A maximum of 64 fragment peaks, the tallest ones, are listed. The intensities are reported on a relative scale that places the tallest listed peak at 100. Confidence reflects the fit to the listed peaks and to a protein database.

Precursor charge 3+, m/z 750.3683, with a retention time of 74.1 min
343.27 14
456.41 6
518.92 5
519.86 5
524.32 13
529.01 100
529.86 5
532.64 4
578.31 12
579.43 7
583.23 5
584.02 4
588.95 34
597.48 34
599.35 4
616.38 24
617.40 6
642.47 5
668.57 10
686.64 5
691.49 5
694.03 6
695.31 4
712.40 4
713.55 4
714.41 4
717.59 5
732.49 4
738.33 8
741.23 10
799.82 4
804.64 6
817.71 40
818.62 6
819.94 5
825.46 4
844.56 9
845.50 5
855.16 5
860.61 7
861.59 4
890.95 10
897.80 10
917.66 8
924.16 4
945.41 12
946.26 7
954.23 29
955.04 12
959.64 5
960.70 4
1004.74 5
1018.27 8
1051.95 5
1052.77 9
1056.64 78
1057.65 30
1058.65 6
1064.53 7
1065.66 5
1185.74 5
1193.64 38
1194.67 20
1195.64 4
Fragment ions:
343.27 → y3
456.41 → y4
642.47 → y5
844.56 → y7
959.64 → y8
1056.64 → y9
529.01 → y9 2+
1185.74 → y10
817.71 → y14 2+
616.38 → b5
713.55 → b6
860.61 → b7
917.66 → b8
1064.53 → b9
1193.64 → b10
597.48 → b10 2+
897.80 → b15 2+
954.23 → b16 2+
599.35 → b5-NH3
945.41 → b16-H2O 2+ or b16-NH3 2+
617.40 → b5 isotope
845.50 → y7 isotope
861.59 → b7 isotope
960.70 → y8 isotope
1057.65 → y9 isotope
1065.66 → b9 isotope
1194.67 → b10 isotope
Candidate: KEMNLPFGFEPDSDWLPVK
Est. probability: 99%
Mods: none
Explained intensity: 66%
Bonds covered: 11 of 18
Neutral mass: 2248.083 Da

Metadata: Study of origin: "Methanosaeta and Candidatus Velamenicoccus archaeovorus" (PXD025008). Experimental condition: run type: fraction series; organism: Methanosaeta and Candidatus Velamenicoccus archaeovorus (enrichment culture); material: cells; medium: methanogenic medium with limonene as carbon source; fraction: gel slice 10. Protease for the digest: trypsin. Spectra from LTQ Orbitrap Velos, fragmentation method CID. MS2 resolution: low (0.5 m/z tolerance).